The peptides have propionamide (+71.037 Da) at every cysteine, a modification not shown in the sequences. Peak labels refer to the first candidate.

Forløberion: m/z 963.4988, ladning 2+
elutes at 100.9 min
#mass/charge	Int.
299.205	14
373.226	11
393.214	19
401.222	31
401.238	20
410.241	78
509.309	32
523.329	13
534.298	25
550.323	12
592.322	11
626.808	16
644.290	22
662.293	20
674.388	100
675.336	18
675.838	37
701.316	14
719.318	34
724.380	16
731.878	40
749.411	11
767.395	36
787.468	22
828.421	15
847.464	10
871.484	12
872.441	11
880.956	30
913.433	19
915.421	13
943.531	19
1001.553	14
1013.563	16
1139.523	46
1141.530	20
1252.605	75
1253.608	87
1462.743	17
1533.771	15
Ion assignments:
m/z 674.39: y_6
m/z 1253.61: b_12 isotope
m/z 410.24: int PLAQ
m/z 1252.61: b_12
m/z 1139.52: b_11
m/z 719.32: b_7
m/z 509.31: int PLAQV
m/z 401.22: b_4
m/z 787.47: y_7
m/z 644.29: b_6-H2O
m/z 662.29: b_6
m/z 393.21: y_3
m/z 913.43: b_9
m/z 1462.74: b_14
m/z 1013.56: y_9
m/z 1533.77: b_15
m/z 701.32: b_7-H2O
m/z 550.32: int PELPL
m/z 373.23: a_4
Proposed peptide: MGLVSCGPPPELPLAQVF (high)
PTMs: only the fixed ones; Error: +2.1 ppm; Matched intensity: 62%; Taxon: Homo sapiens; Stretches of unproven order: M1-V4, S5-C6, P10-E11, P13-L14, Q16-F18

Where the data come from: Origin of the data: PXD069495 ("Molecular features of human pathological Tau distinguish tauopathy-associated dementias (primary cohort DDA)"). The biological source of the sample is Homo sapiens. Experimental condition: material: cerebral cortex; clinical group: Alzheimer disease; extract: sarkosyl-insoluble fraction. The sample was digested using trypsin. The measurements were made on timsTOF Pro.